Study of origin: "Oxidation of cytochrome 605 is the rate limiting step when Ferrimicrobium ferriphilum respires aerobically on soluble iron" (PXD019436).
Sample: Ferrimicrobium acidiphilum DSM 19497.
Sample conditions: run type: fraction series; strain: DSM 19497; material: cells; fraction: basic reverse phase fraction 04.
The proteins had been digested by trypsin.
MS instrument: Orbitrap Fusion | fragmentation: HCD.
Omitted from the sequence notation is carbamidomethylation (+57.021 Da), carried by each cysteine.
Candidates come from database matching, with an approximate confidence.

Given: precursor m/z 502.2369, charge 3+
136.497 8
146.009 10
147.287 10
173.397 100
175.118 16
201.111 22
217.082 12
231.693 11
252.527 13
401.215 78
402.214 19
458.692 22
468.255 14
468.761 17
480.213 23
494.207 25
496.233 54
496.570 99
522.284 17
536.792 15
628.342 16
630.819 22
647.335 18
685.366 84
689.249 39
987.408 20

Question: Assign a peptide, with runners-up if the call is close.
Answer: EDGMHHLGGAVPER
Reliability: firm, 99%

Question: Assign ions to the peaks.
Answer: y1 (175.118), y3 2+ (201.111), a2 (217.082), y3 (401.215), b9-H2O 2+ (458.692), y9 2+ (468.255), b10-H2O 2+ (494.207), precursor-H2O 3+ (496.233), precursor-NH3 3+ (496.570), y10 2+ (536.792), y6 (628.342), y12 2+ (630.819), y7 (685.366), b6-H2O (689.249), b10-H2O (987.408)

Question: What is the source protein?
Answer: Esterase EstB (estB, A0A0D8FW47), residues 249 to 262.

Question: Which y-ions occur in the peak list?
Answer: y1, y3, y6, y7, y9, y10 and y12.